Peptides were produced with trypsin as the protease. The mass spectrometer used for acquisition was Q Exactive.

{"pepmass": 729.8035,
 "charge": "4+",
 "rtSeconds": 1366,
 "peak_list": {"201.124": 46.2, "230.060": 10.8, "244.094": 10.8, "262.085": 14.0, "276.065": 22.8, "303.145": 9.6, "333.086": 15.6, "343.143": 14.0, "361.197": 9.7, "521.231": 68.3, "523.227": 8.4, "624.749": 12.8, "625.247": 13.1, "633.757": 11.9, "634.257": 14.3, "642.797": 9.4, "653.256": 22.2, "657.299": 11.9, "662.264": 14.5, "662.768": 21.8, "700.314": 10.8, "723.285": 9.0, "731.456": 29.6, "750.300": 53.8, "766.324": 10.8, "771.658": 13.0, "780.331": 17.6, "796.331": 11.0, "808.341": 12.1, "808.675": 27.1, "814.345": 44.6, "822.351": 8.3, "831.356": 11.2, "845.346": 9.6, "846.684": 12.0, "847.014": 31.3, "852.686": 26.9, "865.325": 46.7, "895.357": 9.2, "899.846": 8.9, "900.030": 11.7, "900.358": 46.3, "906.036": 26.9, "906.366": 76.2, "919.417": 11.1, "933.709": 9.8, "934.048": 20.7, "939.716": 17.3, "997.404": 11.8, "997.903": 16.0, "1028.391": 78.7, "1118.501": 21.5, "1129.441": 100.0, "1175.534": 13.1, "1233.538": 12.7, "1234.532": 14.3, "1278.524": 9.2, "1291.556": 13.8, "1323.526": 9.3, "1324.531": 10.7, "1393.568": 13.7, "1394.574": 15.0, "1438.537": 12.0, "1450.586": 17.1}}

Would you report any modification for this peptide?
Affirmative: carbamidomethylation on C3, carbamidomethylation on C11 and carbamidomethylation on C22.

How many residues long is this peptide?
24 residues in total.

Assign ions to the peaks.
* 361.20 = y2 +WR
* 521.23 = y3 +C[+57.0215]
* 750.30 = y5 +ND
* 865.33 = y6 +D
* 1028.39 = y7 +Y
* 1129.44 = y8 +T
* 633.76 = y9^2+ +H
* 1323.53 = y10 +G
* 662.26 = y10^2+
* 1438.54 = y11 +D
* 997.40 = y16^2+
* 771.66 = y18^3+ +YR
* 814.35 = y20^3+ +GA
* 906.04 = y22^3+ +C[+57.0215]D
* 939.72 = y23^3+ +T
* 201.12 = b2 +VT
* 624.75 = y9-H2O^2+
* 625.25 = y9-NH3^2+
* 653.26 = y10-H2O^2+
* 343.14 = b3-H2O
* 244.09 = internal QD
* 262.09 = internal TC[+57.0215]
* 276.07 = internal C[+57.0215]D
* 333.09 = internal C[+57.0215]DG
* 634.26 = y9^2+ isotope
* 662.77 = y10^2+ isotope
* 906.37 = y22^3+ isotope
* 997.90 = y16^2+ isotope
* 1324.53 = y10 isotope

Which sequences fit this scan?
1. VTC[+57.0215]DGAYRPVC[+57.0215]AQDGHTYDNDC[+57.0215]WR (confidence 0.99)

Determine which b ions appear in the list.
b2.

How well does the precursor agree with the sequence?
Taking 729.8025 as the calculated m/z, the error equals +1.3 ppm.